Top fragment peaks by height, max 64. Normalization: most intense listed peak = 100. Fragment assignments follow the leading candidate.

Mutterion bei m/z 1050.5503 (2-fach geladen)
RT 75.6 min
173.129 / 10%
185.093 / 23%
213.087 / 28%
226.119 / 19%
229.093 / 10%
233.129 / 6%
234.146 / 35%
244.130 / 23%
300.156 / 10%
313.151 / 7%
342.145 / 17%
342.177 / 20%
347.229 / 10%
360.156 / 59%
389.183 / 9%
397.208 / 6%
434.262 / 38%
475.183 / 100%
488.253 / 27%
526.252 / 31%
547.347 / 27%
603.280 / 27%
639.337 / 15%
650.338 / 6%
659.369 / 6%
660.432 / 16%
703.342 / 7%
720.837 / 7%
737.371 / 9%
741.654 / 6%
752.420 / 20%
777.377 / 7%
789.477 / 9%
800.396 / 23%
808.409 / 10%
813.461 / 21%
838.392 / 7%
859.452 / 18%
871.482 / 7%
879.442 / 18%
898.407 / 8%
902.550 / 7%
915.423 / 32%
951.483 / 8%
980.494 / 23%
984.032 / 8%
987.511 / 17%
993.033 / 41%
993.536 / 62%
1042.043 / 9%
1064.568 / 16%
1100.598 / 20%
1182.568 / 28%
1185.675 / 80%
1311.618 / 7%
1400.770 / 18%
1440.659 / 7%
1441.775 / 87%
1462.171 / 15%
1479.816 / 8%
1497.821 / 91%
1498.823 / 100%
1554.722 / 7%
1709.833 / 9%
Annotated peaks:
y(2) +SK 234.146
y(3) +I 347.229
y(4) +S 434.262
y(5) +L 547.347
y(6) +I 660.432
y(7) +E 789.477
y(8) +L 902.550
y(11) +PGE 1185.675
y(13) +SQ 1400.770
y(14) +P 1497.821
y(15)++ +K 813.461
y(18)++ +PFD 993.033
b(2) +DP 213.087
b(3) +F 360.156
b(4) +D 475.183
b(5) +K 603.280
b(8) +PSQ 915.423
b(12) 1311.618
b(13) +E 1440.659
b(13)++ 720.837
b(14)++ +I 777.377
y(14)-H2O 1479.816
y(18)-H2O++ 984.032
b(3)-H2O 342.145
b(10)-H2O++ 526.252
a(2) 185.093
parent-NH3++ 1042.043
internal QP 226.119
internal DK 244.130
internal GEL 300.156
internal PSQ 313.151
internal PGEL 397.208
internal PFDK 488.253
internal PGELEI 639.337
y(18)++ M+1 993.536
y(14) M+1 1498.823
Top hit: DPFDKPSQPGELEILSISK
ID confidence: high, 99%
Next best: none found
Calculated monoisotopic mass: 2099.0787 Da
Precursor mass error: +3.5 ppm
Explained intensity: 71%
Backbone bonds with an ion: 14 of 18
Precursor neutral mass: 2099.086 Da
Stretches of unproven order: S7-Q8, P9-E11, S18-K19

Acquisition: The sample was prepared from Mus musculus. Sample conditions: material: soleus muscle fiber sarcoplasm, laser-microdissected; extract: tryptic digest. Digestion enzyme: trypsin. MS/MS acquired on Q Exactive.